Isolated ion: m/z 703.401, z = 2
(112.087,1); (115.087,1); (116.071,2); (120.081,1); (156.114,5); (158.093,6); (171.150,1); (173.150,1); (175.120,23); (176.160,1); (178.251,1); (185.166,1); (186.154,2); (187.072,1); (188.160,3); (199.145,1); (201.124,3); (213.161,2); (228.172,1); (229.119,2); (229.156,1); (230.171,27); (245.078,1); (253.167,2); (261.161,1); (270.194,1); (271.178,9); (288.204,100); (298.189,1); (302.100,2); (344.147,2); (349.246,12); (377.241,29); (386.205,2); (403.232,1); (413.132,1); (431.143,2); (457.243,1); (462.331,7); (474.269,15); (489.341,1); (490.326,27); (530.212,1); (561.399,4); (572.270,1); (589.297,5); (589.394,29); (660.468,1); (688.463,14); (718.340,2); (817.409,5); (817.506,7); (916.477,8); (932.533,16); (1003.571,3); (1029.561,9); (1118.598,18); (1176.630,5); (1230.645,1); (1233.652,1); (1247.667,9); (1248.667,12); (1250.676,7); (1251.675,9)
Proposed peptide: [TMT6plex]-FIVVEDADLR (firm, 99%)
Backbone bonds with an ion: 9 of 9; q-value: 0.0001; Protein match: Nitroreductase (Dhaf_0372, B8G1R6); Position in protein: 47-56; Measured neutral mass: 1404.787 Da; Residues whose order the peaks leave open: none
Labelled peaks:
mz,ion
288.204,y2
589.394,b3
377.241,b1
490.326,b2
230.171,tag ion
175.120,y1
1118.598,b8
932.533,b6
474.269,y4
688.463,b4
349.246,a1
271.178,y2-NH3
1029.561,y9
916.477,y8
462.331,a2
817.506,b5
158.093,y1-NH3
817.409,y7
589.297,y5
561.399,a3
201.124,int(VE-CO)
1003.571,b7
229.119,int(VE)
344.147,int(VED)
386.205,y3-NH3
302.100,int(DAD)
718.340,y6
213.161,int(IV)
431.143,int(EDAD)
403.232,y3
660.468,a4
185.166,int(IV-CO)
120.081,imm. F
187.072,int(DA)
572.270,y5-NH3
270.194,y2-H2O
112.087,imm. R-NH3
245.078,int(ED)
457.243,y4-NH3
171.150,int(VV-CO)
199.145,int(VV)

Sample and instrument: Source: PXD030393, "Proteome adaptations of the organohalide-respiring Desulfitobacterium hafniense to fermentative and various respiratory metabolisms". The specimen is from Desulfitobacterium hafniense DCB-2. Sample details: strain: DCB-2; material: cells; extract: OFF-Gel peptide fraction; fraction: 01. Enzymatic digestion was performed using trypsin. Instrument: Orbitrap Fusion Lumos (fragmentation by HCD).